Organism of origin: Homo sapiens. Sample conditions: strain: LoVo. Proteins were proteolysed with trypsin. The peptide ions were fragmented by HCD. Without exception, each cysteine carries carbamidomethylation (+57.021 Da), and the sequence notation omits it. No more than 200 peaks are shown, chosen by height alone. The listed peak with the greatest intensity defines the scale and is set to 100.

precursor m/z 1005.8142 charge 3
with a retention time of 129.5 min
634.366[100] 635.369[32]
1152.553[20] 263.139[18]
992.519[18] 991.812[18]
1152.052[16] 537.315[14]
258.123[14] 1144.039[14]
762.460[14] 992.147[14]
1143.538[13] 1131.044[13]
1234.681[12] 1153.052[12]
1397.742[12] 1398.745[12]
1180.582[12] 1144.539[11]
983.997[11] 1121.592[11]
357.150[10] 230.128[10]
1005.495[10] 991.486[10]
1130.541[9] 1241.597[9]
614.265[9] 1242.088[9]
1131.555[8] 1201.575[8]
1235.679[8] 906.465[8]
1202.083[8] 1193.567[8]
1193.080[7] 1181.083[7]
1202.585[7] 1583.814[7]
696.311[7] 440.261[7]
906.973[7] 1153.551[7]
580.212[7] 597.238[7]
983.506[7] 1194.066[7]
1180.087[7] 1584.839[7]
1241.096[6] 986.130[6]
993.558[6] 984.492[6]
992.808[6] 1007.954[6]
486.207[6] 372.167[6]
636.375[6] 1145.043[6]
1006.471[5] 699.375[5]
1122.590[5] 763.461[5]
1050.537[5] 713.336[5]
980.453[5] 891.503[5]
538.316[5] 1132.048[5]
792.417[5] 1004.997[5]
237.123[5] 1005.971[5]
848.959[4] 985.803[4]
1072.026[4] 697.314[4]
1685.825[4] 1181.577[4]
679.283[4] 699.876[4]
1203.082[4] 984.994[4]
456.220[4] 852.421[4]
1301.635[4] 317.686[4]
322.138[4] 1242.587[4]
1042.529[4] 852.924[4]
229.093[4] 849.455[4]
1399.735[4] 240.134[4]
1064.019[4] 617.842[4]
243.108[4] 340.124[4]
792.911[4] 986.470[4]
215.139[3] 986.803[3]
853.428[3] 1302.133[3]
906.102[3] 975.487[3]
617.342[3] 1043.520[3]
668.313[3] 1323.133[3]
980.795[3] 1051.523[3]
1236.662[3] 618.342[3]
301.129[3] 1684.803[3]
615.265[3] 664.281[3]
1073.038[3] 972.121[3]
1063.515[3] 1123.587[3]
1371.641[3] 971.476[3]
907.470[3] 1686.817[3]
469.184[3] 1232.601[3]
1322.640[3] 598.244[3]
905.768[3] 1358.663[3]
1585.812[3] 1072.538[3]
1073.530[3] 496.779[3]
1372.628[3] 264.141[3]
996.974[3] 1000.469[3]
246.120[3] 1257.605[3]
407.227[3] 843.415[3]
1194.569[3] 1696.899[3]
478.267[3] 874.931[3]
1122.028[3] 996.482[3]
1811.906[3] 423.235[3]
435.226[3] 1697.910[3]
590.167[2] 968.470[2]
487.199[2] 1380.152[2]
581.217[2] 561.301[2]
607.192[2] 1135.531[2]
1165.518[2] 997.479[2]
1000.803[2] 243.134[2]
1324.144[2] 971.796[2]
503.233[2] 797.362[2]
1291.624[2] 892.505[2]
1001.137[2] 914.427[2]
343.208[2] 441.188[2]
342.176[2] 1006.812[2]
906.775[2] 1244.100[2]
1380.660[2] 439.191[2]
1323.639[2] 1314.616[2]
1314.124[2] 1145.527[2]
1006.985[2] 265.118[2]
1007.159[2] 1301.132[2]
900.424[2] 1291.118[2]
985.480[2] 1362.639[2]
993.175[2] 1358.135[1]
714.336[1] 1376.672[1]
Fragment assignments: 215.139 -> int. LE-CO; 229.093 -> int. NN; 230.128 -> a2; 243.108 -> int. NQ; 243.134 -> int. LE; 258.123 -> b2; 301.129 -> int. WN; 317.686 -> y6^2; 342.176 -> int. NQV; 343.208 -> y3; 357.150 -> int. NNQ; 372.167 -> b3; 423.235 -> y4-NH3; 440.261 -> y4; 456.220 -> int. NNQV; 469.184 -> b4-NH3; 486.207 -> b4; 496.779 -> y9^2; 537.315 -> y5; 538.316 -> y5+i; 561.301 -> y10^2; 597.238 -> b5-NH3; 598.244 -> b5-NH3+i; 607.192 -> int. CCK[+43.0058]D; 614.265 -> b5; 615.265 -> b5+i; 617.342 -> y6-NH3; 617.842 -> y11^2; 618.342 -> y11^2+i; 634.366 -> y6; 635.369 -> y6+i; 636.375 -> y6+2i; 696.311 -> b6-NH3; 697.314 -> b6-NH3+i; 699.375 -> y12^2; 699.876 -> y12^2+i; 713.336 -> b6; 714.336 -> b6+i; 762.460 -> y7; 763.461 -> y7+i; 792.417 -> y13^2; 848.959 -> y14^2; 849.455 -> y14^2+i; 891.503 -> y8; 892.505 -> y8+i; 906.465 -> y15^2; 906.973 -> y15^2+i; 907.470 -> y15^2+2i; 983.506 -> y16-NH3^2; 1063.515 -> y17-NH3^2; 1064.019 -> y17-NH3^2+i; 1072.026 -> y17^2; 1121.592 -> y10; 1122.590 -> y10+i; 1123.587 -> y10+2i; 1143.538 -> y18-NH3^2; 1144.039 -> y18-NH3^2+i; 1144.539 -> y18-NH3^2+2i; 1145.043 -> y18-NH3^2+3i; 1152.052 -> y18^2; 1152.553 -> y18^2+i; 1153.052 -> y18^2+2i; 1153.551 -> y18^2+3i; 1193.080 -> y19-NH3^2; 1201.575 -> y19^2; 1202.083 -> y19^2+i; 1202.585 -> y19^2+2i; 1203.082 -> y19^2+3i; 1234.681 -> y11; 1235.679 -> y11+i; 1314.124 -> y21-NH3^2; 1314.616 -> y21-NH3^2+i; 1322.640 -> y21^2; 1323.133 -> y21^2+i; 1323.639 -> y21^2+2i; 1324.144 -> y21^2+3i; 1397.742 -> y12; 1398.745 -> y12+i; 1583.814 -> y13; 1696.899 -> y14; 1697.910 -> y14+i; 1811.906 -> y15
ID: AWNNQVCCK[+43.0058]DLWYLETEKPPPPAR
Assignment confidence: 99%
Lower-ranked matches: none close
Formula: C134H199N37O39S2; Monoisotopic mass: 3014.4167 Da; Share of listed intensity explained: 55%; Bonds covered: 19 of 23; Protein match: Host cell factor 1 (HCFC1, P51610); Position in protein: 346-369; Protein's organism: Homo sapiens; Precursor neutral mass: 3014.421 Da; Order not fixed by the main ion series: A1-W2, C8-K9, P22-R24